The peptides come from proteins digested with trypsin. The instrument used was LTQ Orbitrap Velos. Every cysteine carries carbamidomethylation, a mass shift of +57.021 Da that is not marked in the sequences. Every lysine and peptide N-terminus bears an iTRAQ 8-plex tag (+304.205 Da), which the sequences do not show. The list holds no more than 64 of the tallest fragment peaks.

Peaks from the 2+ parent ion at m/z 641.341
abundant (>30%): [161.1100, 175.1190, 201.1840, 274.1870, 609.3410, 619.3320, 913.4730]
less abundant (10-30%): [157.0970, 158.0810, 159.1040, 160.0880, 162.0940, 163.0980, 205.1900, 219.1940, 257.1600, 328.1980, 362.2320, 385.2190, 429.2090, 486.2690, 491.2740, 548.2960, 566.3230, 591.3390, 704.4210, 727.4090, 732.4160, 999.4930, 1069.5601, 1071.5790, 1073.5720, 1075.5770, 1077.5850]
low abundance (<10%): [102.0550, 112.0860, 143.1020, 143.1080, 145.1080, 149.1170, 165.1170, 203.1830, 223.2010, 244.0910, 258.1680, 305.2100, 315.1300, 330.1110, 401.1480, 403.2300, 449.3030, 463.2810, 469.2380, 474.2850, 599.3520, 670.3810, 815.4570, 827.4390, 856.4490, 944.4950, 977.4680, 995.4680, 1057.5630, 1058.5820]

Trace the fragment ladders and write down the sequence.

The precursor at m/z 641.341, charge 2+, has a neutral mass of 1280.667 Da.

y ions read from the C-terminal end; the starting point is water plus a proton (19.018):
y1 175.1190: +156.1012 = R
y2 274.1870: +99.0680 = V
y3 403.2300: +129.0430 = E
From the end of the y ladder to the whole peptide (MH+): 878.44 = a stretch of undetermined residues

b ions read from the N-terminal end; the starting point is a proton (1.007):
b1 362.2320: +361.2247 = G with the terminal +304.21
b2 491.2740: +129.0420 = possibly E
b3 548.2960: +57.0220 = G
b4 619.3320: +71.0360 = A
b5 732.4160: +113.0840 = L/I

Across the two ladders, b 732.4160 to the complement of y 403.2300: 147.04 = M(+15.99)

What the steps support is G[129.0420]GALM[Oxidation]EVR; they leave the rest open. L stands for leucine or isoleucine, which have the same mass.

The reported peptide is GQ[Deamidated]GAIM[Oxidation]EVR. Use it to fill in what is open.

Q[Deamidated] accounts for the 129.0420 gap (calc. 129.043).
The peptide's calculated mass is 1280.670 Da.

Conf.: almost certain, 99%
Interpreted peaks:
* 102.0550 = imm E
* 112.0860 = imm R-NH3
* 175.1190 = y1
* 257.1600 = y2-NH3
* 274.1870 = y2
* 305.2100 = whole tag
* 362.2320 = b1
* 385.2190 = y3-H2O
* 403.2300 = y3
* 463.2810 = a2
* 491.2740 = b2
* 548.2960 = b3
* 591.3390 = a4
* 599.3520 = y5-CH4SO
* 609.3410 = parent-CH4SO^2
* 619.3320 = b4
* 670.3810 = y6-CH4SO
* 704.4210 = a5
* 727.4090 = y7-CH4SO
* 732.4160 = b5
* 815.4570 = b6-CH4SO
* 856.4490 = y8-CH4SO
* 944.4950 = b7-CH4SO